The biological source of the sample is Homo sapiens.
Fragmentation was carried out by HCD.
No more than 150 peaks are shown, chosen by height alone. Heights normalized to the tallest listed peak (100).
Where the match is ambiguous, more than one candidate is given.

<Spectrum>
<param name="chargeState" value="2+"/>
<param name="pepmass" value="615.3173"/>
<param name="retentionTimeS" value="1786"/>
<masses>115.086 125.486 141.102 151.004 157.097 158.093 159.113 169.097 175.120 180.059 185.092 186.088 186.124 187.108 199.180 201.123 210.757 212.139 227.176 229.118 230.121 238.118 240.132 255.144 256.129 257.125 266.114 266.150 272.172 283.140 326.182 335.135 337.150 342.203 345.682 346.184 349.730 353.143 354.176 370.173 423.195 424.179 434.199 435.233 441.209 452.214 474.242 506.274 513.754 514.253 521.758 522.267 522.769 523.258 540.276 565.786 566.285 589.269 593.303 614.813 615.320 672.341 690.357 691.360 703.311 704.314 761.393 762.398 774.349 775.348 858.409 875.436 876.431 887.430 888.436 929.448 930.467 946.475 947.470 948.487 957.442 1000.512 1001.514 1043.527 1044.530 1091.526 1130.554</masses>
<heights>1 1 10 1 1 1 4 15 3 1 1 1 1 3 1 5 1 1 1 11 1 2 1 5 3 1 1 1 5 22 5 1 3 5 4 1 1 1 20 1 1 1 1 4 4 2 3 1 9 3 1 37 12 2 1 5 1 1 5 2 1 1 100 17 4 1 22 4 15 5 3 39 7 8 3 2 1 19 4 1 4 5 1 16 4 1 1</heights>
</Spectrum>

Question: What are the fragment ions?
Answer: 175.12 y1, 272.17 y2, 435.23 y3, 506.27 y4, 593.30 y5, 690.36 y6, 345.68 y6²⁺, 761.39 y7, 875.44 y8, 946.48 y9, 1043.53 y10, 522.27 y10²⁺, 1130.55 y11, 565.79 y11²⁺, 187.11 b2, 540.28 b6, 158.09 y1-NH3, 255.14 y2-NH3, 672.34 y6-H2O, 858.41 y8-NH3, 929.45 y9-NH3, 513.75 y10-NH3²⁺, 169.10 b2-H2O, 266.15 b3-H2O, 452.21 b5-NH3, 159.11 a2, 615.32 precursor²⁺, 157.10 int SP-CO, 185.09 int SP, 186.09 int AN, 238.12 int SPA-H2O, 256.13 int SPA, 257.13 int ANA, 283.14 int PAN, 354.18 int PANA, 370.17 int SPAN, 346.18 y6²⁺+i, 514.25 y10-NH3²⁺+i, 522.77 y10²⁺+i, 566.29 y11²⁺+i, 691.36 y6+i, 762.40 y7+i, 1044.53 y10+i

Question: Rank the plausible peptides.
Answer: VSPANAPSAYPR (99%)

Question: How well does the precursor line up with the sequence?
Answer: Compared with the calculated m/z (615.3173), the error amounts to 0.0 ppm.